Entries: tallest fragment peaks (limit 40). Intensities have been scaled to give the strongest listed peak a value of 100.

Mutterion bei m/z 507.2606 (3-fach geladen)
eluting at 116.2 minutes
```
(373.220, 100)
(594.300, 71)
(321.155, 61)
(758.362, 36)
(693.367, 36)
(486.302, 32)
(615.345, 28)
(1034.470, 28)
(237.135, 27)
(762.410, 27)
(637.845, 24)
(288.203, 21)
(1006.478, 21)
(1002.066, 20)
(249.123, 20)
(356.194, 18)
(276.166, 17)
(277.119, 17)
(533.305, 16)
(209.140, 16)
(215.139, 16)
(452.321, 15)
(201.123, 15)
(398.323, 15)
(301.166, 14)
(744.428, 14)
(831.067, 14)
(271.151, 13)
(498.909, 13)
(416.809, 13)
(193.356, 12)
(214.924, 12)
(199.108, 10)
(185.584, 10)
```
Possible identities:
  GGMNRLEFEIPTR (almost certain)
Mods: none | Formula: C65H106N20O20S | Calculated mass: 1518.7613 Da | Precursor error: -0.9 ppm | Share of listed intensity explained: 40% | Bond coverage: 6 of 12 | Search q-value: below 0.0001 | Source protein: Large ribosomal subunit assembly factor BipA (typA, Q8KCJ5) | Position in protein: 436-448 | Precursor neutral mass: 1518.760 Da
Fragment ions: 276.166 = y(2), 373.220 = y(3), 486.302 = y(4), 615.345 = y(5), 762.410 = y(6), 637.845 = y(10)++, 758.362 = b(7), 1034.470 = b(9), 356.194 = y(3)-NH3, 1006.478 = a(9)

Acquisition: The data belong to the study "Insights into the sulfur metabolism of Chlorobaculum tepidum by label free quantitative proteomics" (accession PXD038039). The sample was sourced from Chlorobaculum tepidum TLS. Sample details: material: whole cell lysate; time: 40 hours post incubation. Digestion of the proteins employed trypsin. Note that fragmentation was by HCD.